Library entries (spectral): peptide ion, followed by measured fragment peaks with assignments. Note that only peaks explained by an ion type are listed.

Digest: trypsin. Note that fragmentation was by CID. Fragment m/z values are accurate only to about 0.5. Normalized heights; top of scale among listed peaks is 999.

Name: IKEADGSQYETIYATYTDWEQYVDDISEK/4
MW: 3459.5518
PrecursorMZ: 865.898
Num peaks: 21
561.2 163 b10++
591.4 200 y5
668.5 344 b12++
706.4 868 y6
750.0 321 b13++
805.4 999 y7
806.4 251 y7 M+1
836.2 370 b15++
896.1 276 y14++
917.9 222 b16++
946.3 149 y15++
968.4 963 y8
969.5 292 y8 M+1
1016.5 281 b18-H2O++
1025.8 439 b18++
1063.8 830 y17++
1109.5 176 b19-H2O++
1183.4 366 b20++
1247.3 410 b21++
1328.9 316 b22++
1493.5 378 b25++
ID confidence: confident, 99%

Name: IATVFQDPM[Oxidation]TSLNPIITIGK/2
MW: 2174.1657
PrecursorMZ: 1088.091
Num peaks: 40
418.2 285 y4
419.3 70 y4 M+1
531.3 84 y5
700.8 83 y13++
741.5 405 y7
742.5 134 y7 M+1
757.4 167 b7-H2O
775.4 442 b7
776.4 79 b7 M+1
822.8 146 y15++
855.6 328 y8
856.6 111 y8 M+1
896.2 500 y16++
945.9 93 y17++
968.6 134 y9
969.6 100 y9 M+1
996.1 109 y18++
1055.7 376 y10
1056.7 245 y10 M+1
1156.7 90 y11
1302.7 120 b12-H2O
1303.7 132 y12 or b12-NH3
1320.6 124 b12
1400.7 999 y13
1401.7 720 y13 M+1
1417.6 89 b13-NH3
1434.6 340 b13
1435.7 195 b13 M+1
1515.7 636 y14
1516.8 359 y14 M+1
1643.9 129 y15
1645.0 162 b15
1740.0 107 b16-H2O
1741.1 116 b16-H2O M+1
1758.0 426 b16
1759.0 210 b16 M+1
1791.0 137 y16
1791.9 114 y16 M+1
1955.1 78 b18-NH3
1972.2 69 b18
ID confidence: confident, 99%

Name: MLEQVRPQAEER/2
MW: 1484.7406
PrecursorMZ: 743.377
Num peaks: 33
245.1 27 b2
287.1 53 y2-NH3
304.2 386 y2
374.3 38 b3
443.4 41 y7++
502.3 30 b4
504.3 30 y4
556.9 482 y9++
573.3 43 a5
601.4 38 b5
621.3 51 y10++
632.4 28 y5
678.1 49 y11++
712.5 64 y6-NH3
729.4 749 y6
730.4 156 y6 M+1
734.7 399 p-H2O++
757.5 143 b6
758.5 63 b6 M+1
868.5 200 y7-NH3
869.5 84 y7-NH3 M+1
967.6 88 y8-NH3
968.6 63 y8-NH3 M+1
982.6 66 b8
983.7 45 b8 M+1
1053.5 143 b9
1054.6 37 b9 M+1
1182.7 999 b10
1183.7 453 b10 M+1
1224.7 76 y10-NH3
1225.6 49 y10-NH3 M+1
1311.8 320 b11
1312.7 173 b11 M+1
ID confidence: confident, 99%